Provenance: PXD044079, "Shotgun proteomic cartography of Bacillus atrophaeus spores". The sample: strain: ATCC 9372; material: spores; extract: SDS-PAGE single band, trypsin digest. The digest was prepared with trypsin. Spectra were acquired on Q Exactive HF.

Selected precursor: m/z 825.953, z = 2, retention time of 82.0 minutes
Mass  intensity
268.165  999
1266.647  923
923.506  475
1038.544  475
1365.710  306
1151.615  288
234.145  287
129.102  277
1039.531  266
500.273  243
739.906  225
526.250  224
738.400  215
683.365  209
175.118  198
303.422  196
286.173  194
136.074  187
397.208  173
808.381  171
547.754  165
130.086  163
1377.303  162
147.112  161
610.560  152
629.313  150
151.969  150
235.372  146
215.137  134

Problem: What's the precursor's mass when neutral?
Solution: That works out to 1649.891 Da: (m/z − 1.00728) × 2.

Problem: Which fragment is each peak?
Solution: 129.102 = y1-H2O | 130.086 = y1-NH3 | 136.074 = Y immonium | 147.112 = y1 | 215.137 = TL internal | 234.145 = y2 | 268.165 = b3-H2O | 286.173 = b3 | 397.208 = y3 | 500.273 = b5 | 526.250 = y4 | 683.365 = y12++ | 738.400 = y6 | 739.906 = y13++ | 923.506 = y8 | 1038.544 = y9 | 1151.615 = y10 | 1266.647 = y11 | 1365.710 = y12

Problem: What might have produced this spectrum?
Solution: ATLVDIDGKVIEYSK
Confidence: high
Next best: none in contention